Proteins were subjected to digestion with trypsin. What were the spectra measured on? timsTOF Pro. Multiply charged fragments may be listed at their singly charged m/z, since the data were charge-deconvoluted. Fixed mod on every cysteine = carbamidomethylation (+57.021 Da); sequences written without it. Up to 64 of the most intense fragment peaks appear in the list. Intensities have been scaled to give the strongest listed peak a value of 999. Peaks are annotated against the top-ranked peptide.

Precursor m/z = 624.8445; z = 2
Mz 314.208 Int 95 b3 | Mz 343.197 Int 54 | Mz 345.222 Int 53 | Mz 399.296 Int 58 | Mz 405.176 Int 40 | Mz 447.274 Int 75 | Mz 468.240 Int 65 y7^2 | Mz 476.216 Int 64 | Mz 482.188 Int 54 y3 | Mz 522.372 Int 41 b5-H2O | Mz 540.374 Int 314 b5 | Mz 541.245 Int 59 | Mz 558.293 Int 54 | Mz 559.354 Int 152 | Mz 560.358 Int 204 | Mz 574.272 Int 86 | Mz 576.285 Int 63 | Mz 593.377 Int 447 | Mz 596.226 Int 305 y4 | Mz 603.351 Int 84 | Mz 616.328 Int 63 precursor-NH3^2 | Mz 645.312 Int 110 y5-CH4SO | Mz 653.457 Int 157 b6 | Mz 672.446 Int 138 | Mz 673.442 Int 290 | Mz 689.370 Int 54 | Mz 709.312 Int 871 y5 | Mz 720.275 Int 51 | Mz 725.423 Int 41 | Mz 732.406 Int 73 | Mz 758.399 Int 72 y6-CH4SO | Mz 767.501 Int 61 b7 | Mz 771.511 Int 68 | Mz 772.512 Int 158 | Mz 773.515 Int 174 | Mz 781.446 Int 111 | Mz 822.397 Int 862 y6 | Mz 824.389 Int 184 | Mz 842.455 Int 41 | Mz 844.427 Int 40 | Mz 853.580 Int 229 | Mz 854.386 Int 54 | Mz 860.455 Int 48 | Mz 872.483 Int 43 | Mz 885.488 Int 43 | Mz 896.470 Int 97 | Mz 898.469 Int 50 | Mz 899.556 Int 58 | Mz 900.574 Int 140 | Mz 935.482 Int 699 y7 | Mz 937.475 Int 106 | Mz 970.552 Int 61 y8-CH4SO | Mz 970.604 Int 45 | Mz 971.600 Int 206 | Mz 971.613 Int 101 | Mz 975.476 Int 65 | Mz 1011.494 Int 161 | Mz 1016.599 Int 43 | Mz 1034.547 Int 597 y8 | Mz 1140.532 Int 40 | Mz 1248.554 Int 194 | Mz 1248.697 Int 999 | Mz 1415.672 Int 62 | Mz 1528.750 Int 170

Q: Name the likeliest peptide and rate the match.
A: TLVIILNCM[Oxidation]R
Confidence: confident, 99%
Other candidates: nothing close

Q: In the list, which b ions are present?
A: b3, b5, b6 and b7.

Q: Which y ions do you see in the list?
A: y3, y4, y5, y6, y7 and y8.

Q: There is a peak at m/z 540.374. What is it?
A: m/z 540.374 is identified as b5, representing the first 5 residues (TLVII), charge 1+.

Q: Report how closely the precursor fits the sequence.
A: Using the theoretical m/z of 624.8438, one obtains an error of +1.2 ppm.